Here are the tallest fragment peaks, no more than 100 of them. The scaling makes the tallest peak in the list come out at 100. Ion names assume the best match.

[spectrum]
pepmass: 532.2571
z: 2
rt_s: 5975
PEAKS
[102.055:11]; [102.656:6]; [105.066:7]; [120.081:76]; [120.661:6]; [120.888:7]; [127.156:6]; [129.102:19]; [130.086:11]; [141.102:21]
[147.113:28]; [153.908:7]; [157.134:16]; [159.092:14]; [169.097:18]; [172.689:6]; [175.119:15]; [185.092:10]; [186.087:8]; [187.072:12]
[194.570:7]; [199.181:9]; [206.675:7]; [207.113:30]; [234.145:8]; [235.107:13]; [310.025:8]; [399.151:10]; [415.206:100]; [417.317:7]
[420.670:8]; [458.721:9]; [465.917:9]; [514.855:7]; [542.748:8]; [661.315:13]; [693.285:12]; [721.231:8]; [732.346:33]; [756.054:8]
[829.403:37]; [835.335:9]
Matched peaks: 147.113 y1+ +K, 661.315 y6+, 732.346 y7+ +A, 829.403 y8+ +P, 415.206 y8++, 458.721 y9++ +S, 235.107 b2+ +FS, 129.102 y1-H2O+, 130.086 y1-NH3+, 207.113 a2+, 141.102 internal PA-CO, 169.097 internal PA, 185.092 internal SP, 186.087 internal AN, 187.072 internal AD, 399.151 internal PADD, 120.081 F immonium
Proposed sequence: FSPADDANVK
ID confidence: 99%
Elemental formula: C46H70N12O17 | Intensity explained: 67% | Cleavages seen: 5 of 9 | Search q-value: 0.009 | Protein: Prion-like-, putative (Bma-ketn-1, A0A4E9FQM8) | Neutral mass: 1062.500 Da

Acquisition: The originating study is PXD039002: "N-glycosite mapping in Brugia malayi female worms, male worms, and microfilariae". Origin (species): Brugia malayi. Conditions of this sample: material: whole worms; time: adult male; treatment: PNGase F deglycosylation in 18O water; extract: total tryptic peptides (no enrichment). Proteins were subjected to digestion with trypsin. Spectra were acquired on Q Exactive.